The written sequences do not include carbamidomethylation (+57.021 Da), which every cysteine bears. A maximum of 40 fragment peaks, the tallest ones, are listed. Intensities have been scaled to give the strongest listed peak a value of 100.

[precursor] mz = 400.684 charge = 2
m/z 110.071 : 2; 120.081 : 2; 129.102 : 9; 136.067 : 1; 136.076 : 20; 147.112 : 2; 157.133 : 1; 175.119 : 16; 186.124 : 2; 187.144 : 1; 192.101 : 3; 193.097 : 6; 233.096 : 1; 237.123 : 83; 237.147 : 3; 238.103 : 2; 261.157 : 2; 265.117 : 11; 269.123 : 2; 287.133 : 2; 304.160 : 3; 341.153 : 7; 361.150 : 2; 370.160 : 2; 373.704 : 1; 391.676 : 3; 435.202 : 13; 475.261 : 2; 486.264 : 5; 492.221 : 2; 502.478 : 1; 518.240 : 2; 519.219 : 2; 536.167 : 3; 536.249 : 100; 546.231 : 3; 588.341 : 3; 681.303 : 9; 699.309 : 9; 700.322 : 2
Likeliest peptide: TYTMER, 99%
Calculated monoisotopic mass: 799.3534 Da
Matched intensity: 81%
Protein: Serine/threonine-protein kinase PLK4 (PLK4, O00444)
Residues: 393-398
Protein's organism: Homo sapiens
Neutral mass: 799.353 Da
Order not shown by the fragments: none
Annotation:
ion	m/z
y4	536.249
a2	237.123
immonium Y	136.076
y1	175.119
y3	435.202
b2	265.117
y5	699.309
y5-H2O	681.303
y5-H2O²⁺	341.153
y2	304.160
precursor-H2O²⁺	391.676
y2-NH3	287.133
y4-NH3	519.219
y4-H2O	518.240
internal-TM	233.096

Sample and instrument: This one is from Homo sapiens. The protease here was trypsin. MS2 fragmentation method: HCD.